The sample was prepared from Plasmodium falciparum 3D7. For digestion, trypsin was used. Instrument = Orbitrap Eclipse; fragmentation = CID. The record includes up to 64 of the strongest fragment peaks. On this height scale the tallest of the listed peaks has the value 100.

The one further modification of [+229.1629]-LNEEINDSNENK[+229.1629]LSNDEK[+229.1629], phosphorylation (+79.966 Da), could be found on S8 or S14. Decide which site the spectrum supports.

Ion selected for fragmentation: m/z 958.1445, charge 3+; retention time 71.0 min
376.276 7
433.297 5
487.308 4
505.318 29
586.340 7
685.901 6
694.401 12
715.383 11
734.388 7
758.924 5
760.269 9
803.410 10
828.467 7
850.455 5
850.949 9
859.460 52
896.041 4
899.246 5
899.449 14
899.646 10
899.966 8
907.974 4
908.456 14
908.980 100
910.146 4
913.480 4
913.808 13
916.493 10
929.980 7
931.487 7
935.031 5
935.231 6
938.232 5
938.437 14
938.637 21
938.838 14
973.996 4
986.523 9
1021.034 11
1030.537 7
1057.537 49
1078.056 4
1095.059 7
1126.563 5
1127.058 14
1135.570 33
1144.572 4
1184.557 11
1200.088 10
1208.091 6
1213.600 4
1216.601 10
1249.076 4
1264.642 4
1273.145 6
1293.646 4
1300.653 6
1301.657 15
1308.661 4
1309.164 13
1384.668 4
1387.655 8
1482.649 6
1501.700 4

The assignment to S14 agrees with b12++ at 929.980, b13++ at 986.523 and b10+ at 1387.655, while the assignment to S8 does not. The modification is on S14: [+229.1629]-LNEEINDSNENK[+229.1629]LS[+79.9663]NDEK[+229.1629].

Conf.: 0.99
Marked peaks: 376.276 y1+ | 487.308 y2-H2O+ | 505.318 y2+ | 586.340 b3+ | 694.401 y8-H3PO4++ | 715.383 b4+ | 734.388 y4+ | 758.924 y9-H3PO4++ | 803.410 y5-H3PO4+ | 828.467 b5+ | 859.460 y11-H3PO4++ | 899.449 y11-H2O++ | 908.456 y11++ | 916.493 y6-H3PO4+ | 929.980 b12++ | 973.996 y13-H3PO4++ | 986.523 b13++ | 1021.034 b14-H3PO4++ | 1030.537 y14-H3PO4++ | 1057.537 b7+ | 1078.056 b15-H3PO4++ | 1095.059 y15-H3PO4++ | 1126.563 b8-H2O+ | 1135.570 b16-H3PO4++ | 1144.572 b8+ | 1184.557 b16++ | 1200.088 b17-H3PO4++ | 1216.601 y17-H3PO4++ | 1249.076 b17++ | 1387.655 b10+ | 1501.700 b11+